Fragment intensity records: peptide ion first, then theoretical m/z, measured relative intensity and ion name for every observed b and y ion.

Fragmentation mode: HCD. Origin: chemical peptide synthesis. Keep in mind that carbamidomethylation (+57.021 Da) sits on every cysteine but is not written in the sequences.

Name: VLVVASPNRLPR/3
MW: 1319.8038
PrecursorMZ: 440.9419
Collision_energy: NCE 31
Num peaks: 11
175.119 6 y1
213.160 19 b2
272.172 2 y2
312.228 2 b3
376.730 2 y6^2
385.256 2 y3
420.246 4 y7^2
455.764 21 y8^2
505.299 49 y9^2
554.833 100 y10^2
611.375 19 y11^2

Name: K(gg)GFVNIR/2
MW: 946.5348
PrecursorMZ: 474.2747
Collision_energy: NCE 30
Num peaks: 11
175.119 16 y1
288.203 8 y2
300.167 8 b2
402.246 31 y3
447.235 12 b3
501.314 35 y4
546.303 6 b4
648.383 56 y5
660.346 2 b5
705.404 100 y6
773.430 2 b6

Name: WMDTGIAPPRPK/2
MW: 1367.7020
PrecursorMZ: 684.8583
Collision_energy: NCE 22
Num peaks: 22
147.113 7 y1
244.166 8 y2
318.127 12 b2
433.154 14 b3
468.785 8 y9^2
497.319 4 y4
526.298 17 y10^2
534.202 9 b4
563.279 3 b10^2
591.223 7 b5
591.819 8 y11^2
594.372 100 y5
665.409 64 y6
704.307 26 b6
775.344 33 b7
778.493 11 y7
835.515 18 y8
872.397 1 b8
936.562 18 y9
1051.589 30 y10
1125.551 4 b10
1182.630 3 y11

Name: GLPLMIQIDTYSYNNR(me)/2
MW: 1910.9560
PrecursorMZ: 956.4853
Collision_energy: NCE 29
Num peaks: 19
189.135 4 y1
268.166 26 b3
381.250 20 b4
417.220 4 y3
512.290 50 b5
580.284 6 y4
625.374 23 b6
667.316 33 y5
753.433 12 b7
830.379 18 y6
866.517 6 b8
871.433 44 y14^2
931.427 38 y7
1046.454 100 y8
1159.538 71 y9
1287.596 98 y10
1400.680 62 y11
1531.721 28 y12
1644.805 4 y13

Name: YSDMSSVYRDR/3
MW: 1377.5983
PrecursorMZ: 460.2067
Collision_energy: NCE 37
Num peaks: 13
175.119 55 y1
251.103 6 b2
290.146 9 y2
305.159 3 y4^2
354.693 5 y5^2
366.130 2 b3
398.209 9 y6^2
441.725 22 y7^2
507.245 100 y8^2
564.759 35 y9^2
608.275 72 y10^2
795.411 3 y6
882.443 7 y7

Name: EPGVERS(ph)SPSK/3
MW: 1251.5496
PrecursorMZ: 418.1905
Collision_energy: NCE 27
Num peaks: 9
147.113 13 y1
234.145 3 y2
331.198 12 y3
371.168 17 y6^2
418.230 10 y4
435.689 69 y7^2
485.224 12 y8^2
513.734 100 y9^2
562.261 5 y10^2

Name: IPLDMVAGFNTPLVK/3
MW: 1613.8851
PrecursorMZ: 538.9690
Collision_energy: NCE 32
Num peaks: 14
147.113 30 y1
211.144 37 b2
246.181 22 y2
439.255 21 b4
456.318 57 y4
557.366 26 y5
570.296 46 b5
669.364 40 b6
671.409 100 y6
797.423 22 b8
818.477 19 y7
875.499 33 y8
946.536 20 y9
1058.534 8 b10

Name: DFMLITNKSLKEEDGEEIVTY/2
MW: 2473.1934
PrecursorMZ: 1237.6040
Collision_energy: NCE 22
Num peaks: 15
263.103 6 b2
382.197 9 y3
394.143 15 b3
507.227 35 b4
620.311 19 b5
721.359 14 b6
810.388 18 y7
925.946 10 b16^2
990.467 23 b17^2
1047.009 45 b18^2
1096.543 100 b19^2
1147.067 40 b20^2
1163.613 15 b10
1180.091 10 y20^2
1291.708 9 b11

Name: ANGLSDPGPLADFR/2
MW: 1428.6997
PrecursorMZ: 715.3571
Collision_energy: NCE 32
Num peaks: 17
175.119 3 y1
186.087 8 b2
243.109 24 b3
322.187 25 y2
356.193 3 b4
436.735 7 y8^2
437.214 4 y3
494.248 1 y9^2
508.251 3 y4
558.252 1 b6
718.388 7 y6
775.410 7 y7
872.462 100 y8
987.489 7 y9
1074.521 17 y10
1187.605 2 y11
1244.627 2 y12

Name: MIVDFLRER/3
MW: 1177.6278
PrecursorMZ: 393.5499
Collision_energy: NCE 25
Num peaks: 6
175.119 3 y1
245.132 4 b2
360.711 21 y5^2
418.225 7 y6^2
467.759 100 y7^2
524.301 58 y8^2

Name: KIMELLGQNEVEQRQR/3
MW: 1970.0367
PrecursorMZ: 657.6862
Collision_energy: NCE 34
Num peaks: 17
175.119 18 y1
242.186 6 b2
294.172 2 y4^2
303.178 4 y2
408.228 3 y6^2
459.279 2 y3
514.284 1 b9^2
587.337 6 y4
593.800 2 y9^2
615.353 2 b5
622.311 21 y10^2
678.853 24 y11^2
735.395 27 y12^2
799.916 24 y13^2
815.448 3 y6
865.436 100 y14^2
921.978 42 y15^2

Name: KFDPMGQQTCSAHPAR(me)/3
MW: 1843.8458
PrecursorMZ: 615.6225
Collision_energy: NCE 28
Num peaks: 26
189.135 13 y1
247.645 3 y4^2
276.171 10 b2
357.224 60 y3
391.198 47 b3
406.695 5 y7^2
457.219 8 y8^2
494.283 21 y4
517.242 3 b9^2
565.320 13 y5
613.788 19 y11^2
619.291 10 b5
652.353 24 y6
676.312 5 b6
679.309 10 y12^2
727.835 100 y13^2
744.822 5 b13^2
785.348 25 y14^2
804.371 11 b7
812.383 17 y7
858.883 16 y15^2
913.431 24 y8
932.429 9 b8
1041.489 8 y9
1226.569 5 y11
1351.577 5 b12

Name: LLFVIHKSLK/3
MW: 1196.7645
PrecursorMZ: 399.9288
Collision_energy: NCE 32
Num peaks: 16
147.113 42 y1
227.175 32 b2
260.197 12 y2
306.695 40 y5^2
347.229 50 y3
363.237 49 y6^2
374.244 2 b3
412.771 37 y7^2
473.312 1 b4
475.324 65 y4
486.305 62 y8^2
542.847 12 y9^2
612.383 99 y5
725.467 100 y6
824.535 38 y7
971.604 7 y8

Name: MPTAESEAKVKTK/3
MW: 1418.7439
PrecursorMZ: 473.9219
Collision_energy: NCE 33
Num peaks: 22
147.113 13 y1
229.101 6 b2
248.160 25 y2
302.213 3 y5^2
330.148 5 b3
337.732 20 y6^2
376.255 14 y3
445.769 14 y8^2
475.324 21 y4
510.290 16 y9^2
530.228 2 b5
545.809 45 y10^2
596.333 78 y11^2
603.419 10 y5
644.859 100 y12^2
674.456 14 y6
746.303 1 b7
803.499 6 y7
890.531 23 y8
1019.573 13 y9
1090.610 15 y10
1191.658 7 y11